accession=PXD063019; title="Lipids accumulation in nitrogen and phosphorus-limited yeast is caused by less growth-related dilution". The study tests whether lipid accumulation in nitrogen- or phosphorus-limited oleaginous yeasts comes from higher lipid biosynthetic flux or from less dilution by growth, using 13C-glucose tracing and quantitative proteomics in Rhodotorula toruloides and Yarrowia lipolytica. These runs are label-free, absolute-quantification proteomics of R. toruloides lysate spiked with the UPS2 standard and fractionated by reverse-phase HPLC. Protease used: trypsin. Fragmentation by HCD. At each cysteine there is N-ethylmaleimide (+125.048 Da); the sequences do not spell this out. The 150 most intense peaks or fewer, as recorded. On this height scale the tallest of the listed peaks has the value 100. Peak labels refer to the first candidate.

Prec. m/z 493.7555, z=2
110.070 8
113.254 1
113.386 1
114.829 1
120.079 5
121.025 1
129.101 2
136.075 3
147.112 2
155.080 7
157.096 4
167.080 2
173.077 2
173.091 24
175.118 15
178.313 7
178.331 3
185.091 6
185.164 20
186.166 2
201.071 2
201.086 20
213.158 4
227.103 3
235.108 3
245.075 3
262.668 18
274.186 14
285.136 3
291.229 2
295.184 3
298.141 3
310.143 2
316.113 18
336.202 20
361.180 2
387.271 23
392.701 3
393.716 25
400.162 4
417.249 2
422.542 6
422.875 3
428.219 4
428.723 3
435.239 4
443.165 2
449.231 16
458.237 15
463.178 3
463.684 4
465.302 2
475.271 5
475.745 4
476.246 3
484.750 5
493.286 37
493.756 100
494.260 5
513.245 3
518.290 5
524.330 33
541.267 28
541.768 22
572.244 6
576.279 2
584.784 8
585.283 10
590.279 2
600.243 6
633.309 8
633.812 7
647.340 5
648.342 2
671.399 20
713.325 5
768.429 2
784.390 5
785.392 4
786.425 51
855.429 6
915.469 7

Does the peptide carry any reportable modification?
No, there is none to report.

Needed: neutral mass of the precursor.
985.496 Da, where the mass equals 2 times (m/z − 1.00728).

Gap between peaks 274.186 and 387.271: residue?
The distance between the peaks is 113.085, which fits the residue mass of leucine or isoleucine (L/I), 113.084.

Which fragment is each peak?
y1 +R (175.118), y2 +V (274.186), y3 +I (387.271), y4 +H (524.330), y4^2 (262.668), y5 +F (671.399), y5^2 (336.202), y6 +D (786.425), y6^2 (393.716), y7 +E (915.469), y7^2 (458.237), b2 +AE (201.086), b3 +D (316.113), b4 +F (463.178), b5 +H (600.243), b6 +I (713.325), y7-H2O^2 (449.231), a2 (173.091), a5 (572.244), parent-H2O^2 (484.750), parent^2 (493.756), internal-IV-CO (185.164), internal-IV (213.158), internal-ED (245.075), internal-FH (285.136), internal-DFH (400.162), internal-DFHI (513.245), immonium H (110.070), immonium F (120.079), internal-IV-CO M+1 (186.166), parent^2 M+1 (494.260)

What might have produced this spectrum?
AEDFHIVR
Chance of being right: 99%

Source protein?
RHTO0S10e06898g1_1 (RHTO0S_10e06898g, A0A061B760, Rhodotorula toruloides), residues 296 to 303; it is shared, with other genes numbering 2.

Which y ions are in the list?
y1, y2, y3, y4, y5, y6 and y7.

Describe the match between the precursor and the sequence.
Theory gives m/z 493.7563; the error is then -1.7 ppm.

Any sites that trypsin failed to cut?
Missed sites: 0.